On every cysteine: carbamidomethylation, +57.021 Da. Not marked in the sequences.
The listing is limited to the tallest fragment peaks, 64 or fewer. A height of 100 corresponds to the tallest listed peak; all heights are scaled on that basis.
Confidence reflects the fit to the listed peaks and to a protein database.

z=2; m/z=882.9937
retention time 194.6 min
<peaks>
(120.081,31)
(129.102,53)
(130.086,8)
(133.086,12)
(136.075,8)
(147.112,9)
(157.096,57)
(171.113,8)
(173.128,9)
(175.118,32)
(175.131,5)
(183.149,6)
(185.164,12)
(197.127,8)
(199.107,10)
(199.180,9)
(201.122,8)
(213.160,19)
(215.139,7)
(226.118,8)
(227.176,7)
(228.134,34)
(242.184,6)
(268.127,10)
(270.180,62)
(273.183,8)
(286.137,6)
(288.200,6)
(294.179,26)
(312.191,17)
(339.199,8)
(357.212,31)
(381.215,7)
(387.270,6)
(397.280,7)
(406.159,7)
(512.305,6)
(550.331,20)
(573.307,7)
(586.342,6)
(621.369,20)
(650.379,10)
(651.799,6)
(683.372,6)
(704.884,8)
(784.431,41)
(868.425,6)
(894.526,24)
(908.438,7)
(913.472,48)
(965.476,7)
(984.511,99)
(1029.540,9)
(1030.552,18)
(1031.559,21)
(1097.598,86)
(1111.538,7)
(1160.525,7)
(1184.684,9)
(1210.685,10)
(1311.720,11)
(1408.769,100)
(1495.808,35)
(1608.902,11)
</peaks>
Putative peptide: [Carbamyl]-IISPTLLAEYAYVLR
How sure: very high, 99%
Other contenders: n/a
Intensity explained: 76%
Bonds covered: 14 of 14
Source protein: tRNA (guanine-N(7)-)-methyltransferase (METTL1, Q9UBP6)
Location: 175-189
Residues the ladder does not order: none
Marked peaks:
* 129.102 = a1
* 136.075 = Y immonium
* 157.096 = b1
* 171.113 = int(PT-CO)
* 173.128 = int(IS-CO)
* 175.118 = y1
* 185.164 = int(VL-CO)
* 197.127 = int(TL-H2O)
* 199.107 = int(PT)
* 199.180 = int(LL-CO)
* 201.122 = int(IS)
* 213.160 = int(VL)
* 215.139 = int(TL)
* 227.176 = int(LL)
* 242.184 = a2
* 268.127 = int(SPT-H2O)
* 270.180 = b2
* 286.137 = int(SPT)
* 288.200 = y2
* 294.179 = int(PTL-H2O)
* 312.191 = int(PTL)
* 339.199 = b3-H2O
* 357.212 = b3
* 387.270 = y3
* 550.331 = y4
* 621.369 = y5
* 650.379 = b6-H2O
* 784.431 = y6
* 913.472 = y7
* 984.511 = y8
* 1097.598 = y9
* 1210.685 = y10
* 1311.720 = y11
* 1408.769 = y12
* 1495.808 = y13
* 1608.902 = y14

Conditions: The sample was prepared from Homo sapiens. Experimental condition: run type: fraction series; strain: HEK293; material: cells; dose: 1 mg peptide; fraction: 01. The proteins were cleaved with trypsin. Fragmentation was carried out by HCD.